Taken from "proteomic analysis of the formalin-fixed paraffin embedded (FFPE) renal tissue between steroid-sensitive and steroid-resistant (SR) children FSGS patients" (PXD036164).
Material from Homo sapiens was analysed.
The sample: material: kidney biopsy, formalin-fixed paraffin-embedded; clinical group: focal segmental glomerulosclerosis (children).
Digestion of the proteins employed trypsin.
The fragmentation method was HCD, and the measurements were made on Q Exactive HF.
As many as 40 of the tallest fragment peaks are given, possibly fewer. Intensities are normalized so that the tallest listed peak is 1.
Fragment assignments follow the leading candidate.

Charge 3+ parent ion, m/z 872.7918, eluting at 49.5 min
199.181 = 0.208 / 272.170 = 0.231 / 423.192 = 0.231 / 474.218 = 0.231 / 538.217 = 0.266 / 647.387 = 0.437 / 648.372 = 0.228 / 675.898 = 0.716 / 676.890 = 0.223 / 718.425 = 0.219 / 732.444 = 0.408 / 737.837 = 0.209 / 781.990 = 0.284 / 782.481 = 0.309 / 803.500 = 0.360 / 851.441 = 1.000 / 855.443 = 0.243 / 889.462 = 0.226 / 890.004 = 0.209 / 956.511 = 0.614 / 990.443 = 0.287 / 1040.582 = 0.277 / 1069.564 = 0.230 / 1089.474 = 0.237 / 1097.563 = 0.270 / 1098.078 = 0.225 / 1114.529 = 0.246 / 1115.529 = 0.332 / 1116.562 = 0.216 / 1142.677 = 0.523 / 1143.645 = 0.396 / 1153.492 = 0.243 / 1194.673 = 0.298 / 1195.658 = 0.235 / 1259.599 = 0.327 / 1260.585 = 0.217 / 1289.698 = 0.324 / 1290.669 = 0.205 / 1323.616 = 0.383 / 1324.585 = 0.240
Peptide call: unidentified